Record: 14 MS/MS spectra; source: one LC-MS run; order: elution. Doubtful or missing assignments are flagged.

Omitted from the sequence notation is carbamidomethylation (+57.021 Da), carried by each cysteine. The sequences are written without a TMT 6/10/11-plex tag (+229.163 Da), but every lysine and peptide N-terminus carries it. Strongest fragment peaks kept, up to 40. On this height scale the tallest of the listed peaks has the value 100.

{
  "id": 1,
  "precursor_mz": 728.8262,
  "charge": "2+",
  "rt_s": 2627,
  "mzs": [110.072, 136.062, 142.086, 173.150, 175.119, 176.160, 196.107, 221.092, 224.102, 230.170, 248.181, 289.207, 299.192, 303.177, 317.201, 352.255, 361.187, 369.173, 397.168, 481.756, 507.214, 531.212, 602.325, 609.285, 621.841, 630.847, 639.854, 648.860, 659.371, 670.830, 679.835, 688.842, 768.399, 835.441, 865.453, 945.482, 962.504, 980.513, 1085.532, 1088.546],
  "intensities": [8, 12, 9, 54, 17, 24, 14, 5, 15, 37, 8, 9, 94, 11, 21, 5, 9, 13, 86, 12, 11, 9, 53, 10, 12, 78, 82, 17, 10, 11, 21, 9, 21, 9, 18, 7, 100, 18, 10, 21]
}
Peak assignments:
175.12  y1+
303.18  y2+
602.33  y5+
397.17  b1+
768.40  y7-H3PO4+
865.45  y8-H3PO4+
962.50  y9-H3PO4+
481.76  y9-H3PO4++
369.17  a1+
679.84  prec-H3PO4++
230.17  tag ion
First choice: S(+79.97)PPPS(+79.97)PTTQR, very high, 98%
Mods: phosphorylation on S1 and phosphorylation on S5
Calculated monoisotopic mass: 1455.6363 Da
Intensity explained: 39%
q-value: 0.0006
Neutral mass: 1455.638 Da

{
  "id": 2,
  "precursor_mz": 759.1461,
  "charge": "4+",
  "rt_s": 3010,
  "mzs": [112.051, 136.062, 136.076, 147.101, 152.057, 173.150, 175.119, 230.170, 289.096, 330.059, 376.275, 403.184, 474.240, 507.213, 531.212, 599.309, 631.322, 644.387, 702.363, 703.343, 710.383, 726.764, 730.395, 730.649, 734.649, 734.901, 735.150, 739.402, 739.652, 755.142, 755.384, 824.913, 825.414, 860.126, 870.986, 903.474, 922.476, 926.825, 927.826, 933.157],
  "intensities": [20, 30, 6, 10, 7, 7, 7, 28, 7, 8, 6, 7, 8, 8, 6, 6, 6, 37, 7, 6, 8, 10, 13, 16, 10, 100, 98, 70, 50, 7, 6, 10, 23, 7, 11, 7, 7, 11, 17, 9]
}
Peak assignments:
376.28  y1+
644.39  y7++
631.32  b4+
702.36  b5+
870.99  y12-NH3++
824.91  b15-H3PO4++
734.65  prec-H3PO4++++
230.17  tag ion
First choice: ENSAAPS(+79.97)PGRPQSASPAKEEQK, very low, 30%; else ENSAAPSPGRPQSAS(+79.97)PAKEEQK, very low, 20%
Neutral mass: 3032.555 Da

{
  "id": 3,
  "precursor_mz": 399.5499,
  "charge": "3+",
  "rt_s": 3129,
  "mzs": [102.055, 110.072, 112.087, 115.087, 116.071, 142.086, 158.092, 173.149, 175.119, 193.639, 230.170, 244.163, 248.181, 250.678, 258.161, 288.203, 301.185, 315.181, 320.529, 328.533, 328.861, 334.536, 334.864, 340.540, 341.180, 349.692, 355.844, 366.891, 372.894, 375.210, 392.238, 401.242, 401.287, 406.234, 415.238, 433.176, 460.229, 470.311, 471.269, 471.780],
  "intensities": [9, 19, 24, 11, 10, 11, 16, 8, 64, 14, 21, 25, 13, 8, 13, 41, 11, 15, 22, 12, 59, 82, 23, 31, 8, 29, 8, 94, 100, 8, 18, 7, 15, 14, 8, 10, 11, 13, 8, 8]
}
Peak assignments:
175.12  y1+
288.20  y2+
401.29  y3+
193.64  b1++
258.16  b2++
315.18  b3++
158.09  y1-NH3+
470.31  y4-H3PO4+
349.69  b4-H3PO4++
406.23  b5-H3PO4++
366.89  prec-H3PO4+++
102.06  Imm-E
112.09  Imm-R-NH3
230.17  tag ion
First choice: RENS(+79.97)LLR, very high, 99%
Mods: phosphorylation on S4
Calculated monoisotopic mass: 1195.6277 Da
Intensity explained: 42%
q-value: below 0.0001
Neutral mass: 1195.628 Da

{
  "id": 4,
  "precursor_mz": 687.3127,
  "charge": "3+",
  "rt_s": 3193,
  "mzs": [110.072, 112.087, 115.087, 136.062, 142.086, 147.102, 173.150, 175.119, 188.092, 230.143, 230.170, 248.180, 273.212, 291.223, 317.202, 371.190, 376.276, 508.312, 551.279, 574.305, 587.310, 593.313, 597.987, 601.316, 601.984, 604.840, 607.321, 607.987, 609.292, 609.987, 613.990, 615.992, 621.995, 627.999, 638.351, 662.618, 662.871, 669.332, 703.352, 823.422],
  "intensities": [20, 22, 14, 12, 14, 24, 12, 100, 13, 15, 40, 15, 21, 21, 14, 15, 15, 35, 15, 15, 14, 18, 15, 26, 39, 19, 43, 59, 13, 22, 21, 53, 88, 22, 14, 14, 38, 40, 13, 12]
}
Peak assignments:
175.12  y1+
230.14  y4++
574.31  y5+
112.09  Imm-R-NH3
230.17  tag ion
First choice: KS(+79.97)STS(+79.97)FDDDAGRR, very low, 25%; else KS(+79.97)S(+79.97)TSFDDDAGRR, very low, 20%; else KSS(+79.97)TS(+79.97)FDDDAGRR, very low, 15%; else KS(+79.97)ST(+79.97)SFDDDAGRR, very low, 15%
Neutral mass: 2058.916 Da

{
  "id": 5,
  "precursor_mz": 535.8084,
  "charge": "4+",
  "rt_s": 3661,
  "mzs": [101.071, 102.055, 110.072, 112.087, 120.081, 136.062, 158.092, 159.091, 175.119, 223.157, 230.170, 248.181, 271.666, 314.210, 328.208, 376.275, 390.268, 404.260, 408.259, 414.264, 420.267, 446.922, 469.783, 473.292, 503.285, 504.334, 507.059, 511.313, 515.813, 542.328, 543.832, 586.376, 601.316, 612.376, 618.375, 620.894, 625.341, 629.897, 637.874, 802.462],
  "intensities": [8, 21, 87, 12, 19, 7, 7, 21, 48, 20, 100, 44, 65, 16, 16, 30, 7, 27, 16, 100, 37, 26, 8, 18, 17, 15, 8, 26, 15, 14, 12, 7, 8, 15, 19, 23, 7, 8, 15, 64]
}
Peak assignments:
376.28  y1+
504.33  y2+
618.38  y3+
802.46  y5+
637.87  y7++
446.92  b7+++
542.33  b3-H3PO4+
271.67  b3-H3PO4++
328.21  b4-H3PO4++
620.89  b7-H3PO4++
511.31  prec-H3PO4++++
586.38  internal IKD
101.07  Imm-Q
112.09  Imm-R-NH3
230.17  tag ion
First choice: RSS(+79.97)IIKDPSNQK, moderate, 75%; else RS(+79.97)SIIKDPSNQK, very low, 20%
Neutral mass: 2139.204 Da

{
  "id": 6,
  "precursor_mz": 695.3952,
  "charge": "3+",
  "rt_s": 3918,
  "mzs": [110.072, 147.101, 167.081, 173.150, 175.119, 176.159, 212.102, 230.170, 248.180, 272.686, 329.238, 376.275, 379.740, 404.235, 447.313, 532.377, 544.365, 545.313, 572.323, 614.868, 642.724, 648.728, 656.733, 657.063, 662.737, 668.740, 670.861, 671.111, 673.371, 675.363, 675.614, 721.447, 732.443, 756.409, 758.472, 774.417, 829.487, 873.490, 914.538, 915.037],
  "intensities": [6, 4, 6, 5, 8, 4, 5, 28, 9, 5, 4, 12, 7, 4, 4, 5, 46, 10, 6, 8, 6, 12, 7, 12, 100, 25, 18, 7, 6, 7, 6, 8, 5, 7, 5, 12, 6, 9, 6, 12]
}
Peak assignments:
175.12  y1+
532.38  y2+
758.47  y4+
379.74  y4++
329.24  b1+
545.31  b3+
721.45  y9-H3PO4++
829.49  y11-H3PO4++
614.87  b8-H3PO4++
662.74  prec-H3PO4+++
230.17  tag ion
First choice: VTDGISKS(+79.97)PEKR, moderate, 75%; else VTDGIS(+79.97)KSPEKR, very low, 15%
Neutral mass: 2083.164 Da

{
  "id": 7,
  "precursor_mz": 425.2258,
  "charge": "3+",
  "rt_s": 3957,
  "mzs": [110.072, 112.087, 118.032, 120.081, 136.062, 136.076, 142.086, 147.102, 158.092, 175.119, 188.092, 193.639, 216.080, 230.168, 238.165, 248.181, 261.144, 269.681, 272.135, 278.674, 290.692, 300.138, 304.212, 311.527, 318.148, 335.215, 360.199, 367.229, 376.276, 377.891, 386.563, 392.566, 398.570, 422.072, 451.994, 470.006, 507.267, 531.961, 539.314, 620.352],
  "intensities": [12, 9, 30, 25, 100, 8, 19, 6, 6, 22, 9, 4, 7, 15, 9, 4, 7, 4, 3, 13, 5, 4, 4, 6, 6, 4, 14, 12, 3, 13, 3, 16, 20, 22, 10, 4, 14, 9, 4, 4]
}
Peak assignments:
175.12  y1+
360.20  y3+
507.27  y4+
620.35  y5+
193.64  b1++
158.09  y1-NH3+
272.14  y2-NH3+
278.67  b3-H3PO4++
335.22  b4-H3PO4++
392.57  prec-H3PO4+++
112.09  Imm-R-NH3
120.08  Imm-F
230.17  tag ion
First choice: RTS(+79.97)LFANR, moderate, 75%; else RT(+79.97)SLFANR, very low, 20%
Neutral mass: 1272.656 Da

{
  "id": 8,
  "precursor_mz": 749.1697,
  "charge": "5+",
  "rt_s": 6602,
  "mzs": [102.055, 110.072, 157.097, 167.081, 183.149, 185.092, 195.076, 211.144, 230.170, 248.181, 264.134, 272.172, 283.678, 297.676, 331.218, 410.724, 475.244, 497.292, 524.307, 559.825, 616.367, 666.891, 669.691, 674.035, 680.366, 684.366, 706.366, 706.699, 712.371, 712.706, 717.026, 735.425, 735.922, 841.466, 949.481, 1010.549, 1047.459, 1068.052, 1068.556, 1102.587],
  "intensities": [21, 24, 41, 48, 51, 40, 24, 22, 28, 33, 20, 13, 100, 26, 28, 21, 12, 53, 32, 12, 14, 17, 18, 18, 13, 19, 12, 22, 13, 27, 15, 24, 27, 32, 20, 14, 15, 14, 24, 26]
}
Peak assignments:
272.17  y2+
524.31  y10++
559.83  y11++
616.37  y12++
666.89  y13++
735.43  y14++
331.22  b1+
1047.46  b7+
497.29  b3-H3PO4+
949.48  b7-H3PO4+
102.06  Imm-E
110.07  Imm-H
230.17  tag ion
735.92  y14++ isotope
First choice: TPS(+79.97)PPEEPSPLPS(+79.97)PTASPNHTLAPASPAPVRPR, very low, 30%; else TPS(+79.97)PPEEPS(+79.97)PLPSPTASPNHTLAPASPAPVRPR, very low, 25%; else TPS(+79.97)PPEEPSPLPSPTAS(+79.97)PNHTLAPASPAPVRPR, very low, 25%
Neutral mass: 3740.812 Da

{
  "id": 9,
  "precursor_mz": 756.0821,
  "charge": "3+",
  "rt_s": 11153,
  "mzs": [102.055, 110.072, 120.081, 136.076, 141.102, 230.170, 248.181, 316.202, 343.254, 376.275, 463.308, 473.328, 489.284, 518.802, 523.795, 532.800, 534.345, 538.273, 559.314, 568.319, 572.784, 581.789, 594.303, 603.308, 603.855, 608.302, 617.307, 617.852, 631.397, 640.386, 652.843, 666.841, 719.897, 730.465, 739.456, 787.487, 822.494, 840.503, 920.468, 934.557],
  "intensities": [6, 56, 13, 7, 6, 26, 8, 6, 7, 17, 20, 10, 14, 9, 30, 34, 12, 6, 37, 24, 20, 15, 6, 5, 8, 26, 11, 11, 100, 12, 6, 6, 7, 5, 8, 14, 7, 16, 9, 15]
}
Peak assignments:
376.28  y1+
463.31  y2+
534.35  y3+
631.40  y4+
316.20  y4++
730.47  y5+
787.49  y6+
934.56  y7+
343.25  b1+
538.27  b7++
581.79  b8++
617.31  b9++
666.84  b10++
640.39  b4-H3PO4+
739.46  b5-H3PO4+
840.50  b6-H3PO4+
920.47  b6-H2O+
489.28  b7-H3PO4++
532.80  b8-H3PO4++
572.78  b8-H2O++
568.32  b9-H3PO4++
608.30  b9-H2O++
617.85  b10-H3PO4++
719.90  b12-H3PO4++
110.07  Imm-H
120.08  Imm-F
230.17  tag ion
First choice: ILS(+79.97)DVTHSAVFGVPASK, very high, 99%
Mods: phosphorylation on S3
Calculated monoisotopic mass: 2265.2176 Da
Intensity explained: 78%
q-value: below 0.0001
Neutral mass: 2265.224 Da

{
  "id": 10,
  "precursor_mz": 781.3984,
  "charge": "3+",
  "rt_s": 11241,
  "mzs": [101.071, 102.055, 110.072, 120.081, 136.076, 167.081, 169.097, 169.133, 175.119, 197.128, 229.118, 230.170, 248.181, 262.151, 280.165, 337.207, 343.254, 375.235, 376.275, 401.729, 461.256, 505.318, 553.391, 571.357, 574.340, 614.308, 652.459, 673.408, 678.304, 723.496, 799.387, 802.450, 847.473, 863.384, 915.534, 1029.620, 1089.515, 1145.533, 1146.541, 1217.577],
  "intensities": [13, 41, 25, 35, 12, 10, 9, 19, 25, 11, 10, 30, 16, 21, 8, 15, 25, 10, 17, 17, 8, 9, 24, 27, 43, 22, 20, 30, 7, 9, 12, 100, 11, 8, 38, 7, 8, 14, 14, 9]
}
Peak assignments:
175.12  y1+
262.15  y2+
375.24  y3+
571.36  y5+
461.26  b3+
574.34  b4+
673.41  b5+
802.45  b6+
915.53  b7+
1145.53  y12-H3PO4+
102.06  Imm-E
230.17  tag ion
1146.54  y12-H3PO4+ isotope
First choice: SGSIVELLAGGGSSCS(+79.97)PVLSR, moderate, 70%; else SGSIVELLAGGGSS(+79.97)CSPVLSR, very low, 15%; else SGSIVELLAGGGS(+79.97)SCSPVLSR, very low, 10%
Neutral mass: 2341.173 Da

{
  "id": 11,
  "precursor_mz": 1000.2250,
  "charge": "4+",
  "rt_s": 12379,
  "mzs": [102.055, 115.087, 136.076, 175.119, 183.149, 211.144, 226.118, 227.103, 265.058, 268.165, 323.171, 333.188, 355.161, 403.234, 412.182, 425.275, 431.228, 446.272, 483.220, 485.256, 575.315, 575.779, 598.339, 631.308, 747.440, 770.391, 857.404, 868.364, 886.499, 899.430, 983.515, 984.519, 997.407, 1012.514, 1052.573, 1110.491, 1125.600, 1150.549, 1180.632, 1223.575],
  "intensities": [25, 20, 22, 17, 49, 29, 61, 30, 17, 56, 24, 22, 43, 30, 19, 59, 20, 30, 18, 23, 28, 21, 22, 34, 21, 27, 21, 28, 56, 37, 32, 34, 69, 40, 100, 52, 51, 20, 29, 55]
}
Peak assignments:
175.12  y1+
333.19  y3+
446.27  y4+
575.32  y5+
886.50  y8+
1150.55  y10+
575.78  y10++
868.36  b6+
997.41  b7+
1110.49  b8+
1223.58  b9+
1052.57  y10-H3PO4+
1180.63  y12-H3PO4+
485.26  b3-H3PO4+
598.34  b4-H3PO4+
770.39  b6-H3PO4+
899.43  b7-H3PO4+
1012.51  b8-H3PO4+
1125.60  b9-H3PO4+
183.15  internal LP-CO
211.14  internal LP
226.12  internal PQ
227.10  internal EP
265.06  internal PS(+79.97)
268.17  internal PLG
355.16  internal EPQ
412.18  internal PQEG
431.23  internal PLGY
483.22  internal PQEGA
631.31  internal PLGYAE
102.06  Imm-E
136.08  Imm-Y
First choice: EGS(+79.97)LGDELLPLGYAEPEPQEGASAGAPS(+79.97)PTLELASR, high, 90%
Mods: phosphorylation on S3 and phosphorylation on S28
Calculated monoisotopic mass: 3996.8486 Da
Intensity explained: 83%
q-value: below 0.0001
Neutral mass: 3996.871 Da

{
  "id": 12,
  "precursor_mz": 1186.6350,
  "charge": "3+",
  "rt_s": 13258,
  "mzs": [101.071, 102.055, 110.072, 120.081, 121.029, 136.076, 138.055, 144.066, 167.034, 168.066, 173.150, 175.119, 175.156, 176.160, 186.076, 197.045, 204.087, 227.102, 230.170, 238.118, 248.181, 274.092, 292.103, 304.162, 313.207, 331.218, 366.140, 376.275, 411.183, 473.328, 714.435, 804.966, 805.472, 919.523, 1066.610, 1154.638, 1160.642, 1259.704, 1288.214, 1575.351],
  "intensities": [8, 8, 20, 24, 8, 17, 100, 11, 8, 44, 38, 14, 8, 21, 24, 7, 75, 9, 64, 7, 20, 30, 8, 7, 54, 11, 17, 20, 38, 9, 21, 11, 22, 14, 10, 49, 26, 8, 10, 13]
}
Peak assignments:
376.28  y1+
714.44  y5+
1066.61  y9+
804.97  y14++
411.18  b1+
102.06  Imm-E
120.08  Imm-F
230.17  tag ion
First choice: T(+79.97)PESFLGPNAALVDLDSLVSRPGPTPPGSK, low, 55%
Neutral mass: 3556.883 Da

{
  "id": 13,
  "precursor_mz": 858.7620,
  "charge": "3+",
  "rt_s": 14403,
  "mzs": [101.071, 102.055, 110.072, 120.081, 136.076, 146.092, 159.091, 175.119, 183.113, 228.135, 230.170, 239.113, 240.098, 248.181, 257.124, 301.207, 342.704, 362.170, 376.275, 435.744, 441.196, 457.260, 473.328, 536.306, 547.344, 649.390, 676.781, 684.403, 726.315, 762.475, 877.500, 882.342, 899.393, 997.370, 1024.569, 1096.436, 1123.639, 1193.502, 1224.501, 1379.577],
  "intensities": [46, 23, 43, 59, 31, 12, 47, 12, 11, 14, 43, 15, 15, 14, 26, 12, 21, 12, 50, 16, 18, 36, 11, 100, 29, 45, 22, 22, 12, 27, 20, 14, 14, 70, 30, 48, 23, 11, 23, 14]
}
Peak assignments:
376.28  y1+
536.31  y2+
649.39  y3+
762.48  y4+
877.50  y5+
1024.57  y6+
1123.64  y7+
301.21  b1+
882.34  b6+
997.37  b7+
1096.44  b8+
1224.50  b9+
457.26  b3-H3PO4+
899.39  b7-H3PO4+
228.14  internal VQ
257.12  internal QQ
362.17  internal VFD
101.07  Imm-Q
120.08  Imm-F
230.17  tag ion
First choice: ASS(+79.97)PDDDVQQVVFDLICK, high, 85%; else AS(+79.97)SPDDDVQQVVFDLICK, very low, 15%
Mods: phosphorylation on S3
Calculated monoisotopic mass: 2573.2490 Da
Intensity explained: 64%
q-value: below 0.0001
Neutral mass: 2573.264 Da

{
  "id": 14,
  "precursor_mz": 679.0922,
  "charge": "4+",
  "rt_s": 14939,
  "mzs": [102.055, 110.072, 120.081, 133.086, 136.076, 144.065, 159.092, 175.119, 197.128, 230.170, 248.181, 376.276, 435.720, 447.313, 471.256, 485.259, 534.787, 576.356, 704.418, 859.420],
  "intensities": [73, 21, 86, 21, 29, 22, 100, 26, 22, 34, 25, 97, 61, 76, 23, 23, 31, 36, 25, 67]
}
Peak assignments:
376.28  y1+
447.31  y2+
576.36  y3+
704.42  y4+
859.42  b5+
102.06  Imm-E
159.09  Imm-W
230.17  tag ion
First choice: ELEEEWVIVS(+79.97)DEEIQEAK, high, 90%
Mods: phosphorylation on S10
Calculated monoisotopic mass: 2712.3189 Da
Intensity explained: 57%
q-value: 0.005
Neutral mass: 2712.340 Da

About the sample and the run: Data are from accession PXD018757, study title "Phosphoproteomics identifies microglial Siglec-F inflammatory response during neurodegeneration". The sample analysed here came from Mus musculus. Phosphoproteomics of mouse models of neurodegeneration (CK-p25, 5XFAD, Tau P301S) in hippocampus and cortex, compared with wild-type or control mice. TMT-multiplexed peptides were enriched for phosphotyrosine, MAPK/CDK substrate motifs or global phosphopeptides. Peptides were produced with trypsin as the protease. Fragmentation was carried out by HCD.